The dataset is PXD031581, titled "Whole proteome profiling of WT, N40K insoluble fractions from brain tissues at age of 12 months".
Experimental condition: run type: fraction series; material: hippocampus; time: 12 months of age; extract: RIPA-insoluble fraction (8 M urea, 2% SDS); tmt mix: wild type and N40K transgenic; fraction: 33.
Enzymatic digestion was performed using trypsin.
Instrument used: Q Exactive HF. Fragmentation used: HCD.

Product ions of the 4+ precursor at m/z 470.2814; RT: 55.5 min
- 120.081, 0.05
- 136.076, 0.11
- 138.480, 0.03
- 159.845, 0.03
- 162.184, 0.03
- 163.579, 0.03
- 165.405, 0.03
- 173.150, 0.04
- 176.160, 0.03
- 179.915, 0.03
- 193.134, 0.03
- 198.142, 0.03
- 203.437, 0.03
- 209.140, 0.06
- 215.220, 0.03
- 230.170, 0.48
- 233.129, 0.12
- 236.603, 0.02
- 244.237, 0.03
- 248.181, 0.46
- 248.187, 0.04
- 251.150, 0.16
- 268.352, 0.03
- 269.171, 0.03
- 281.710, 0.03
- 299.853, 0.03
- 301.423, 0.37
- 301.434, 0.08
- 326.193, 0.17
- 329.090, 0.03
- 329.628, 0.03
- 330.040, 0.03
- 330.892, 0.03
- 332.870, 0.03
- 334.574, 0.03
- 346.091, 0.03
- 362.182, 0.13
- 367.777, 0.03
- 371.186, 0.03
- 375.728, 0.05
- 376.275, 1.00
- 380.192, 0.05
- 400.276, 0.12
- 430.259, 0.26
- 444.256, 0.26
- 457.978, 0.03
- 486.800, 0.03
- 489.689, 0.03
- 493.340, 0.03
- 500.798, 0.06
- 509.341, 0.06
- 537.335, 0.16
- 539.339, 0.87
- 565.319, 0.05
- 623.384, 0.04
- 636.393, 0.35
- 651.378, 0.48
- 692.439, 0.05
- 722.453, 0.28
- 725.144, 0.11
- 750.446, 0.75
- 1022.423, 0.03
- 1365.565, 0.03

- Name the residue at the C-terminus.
  Lysine [K].

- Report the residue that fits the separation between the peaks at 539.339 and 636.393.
  The observed gap, 97.054, agrees with the residue mass of proline (P), 97.053.

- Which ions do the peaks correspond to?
  y1: 376.28
y2: 539.34
b5: 750.45
b4: 651.38
whole tag: 230.17
y3: 636.39
a5: 722.45
b6^2: 444.26
b4^2: 326.19
b3: 537.34
int. HL: 251.15
int. HLE-H2O: 362.18
b2: 400.28
imm. Y: 136.08
b7^2: 500.80
a3: 509.34
b8^2: 565.32
int. HLE: 380.19
b5^2: 375.73
a4: 623.38
b3^2: 269.17

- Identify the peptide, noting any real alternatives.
  (+229.16)-IGHNVHLELPYK(+229.16)
Posterior probability: 99%

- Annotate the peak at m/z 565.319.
  m/z: 565.319 | Ion: b8^2 | Description: the first 8 residues (IGHNVHLE), charge 2+

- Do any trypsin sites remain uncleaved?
  Count: 0.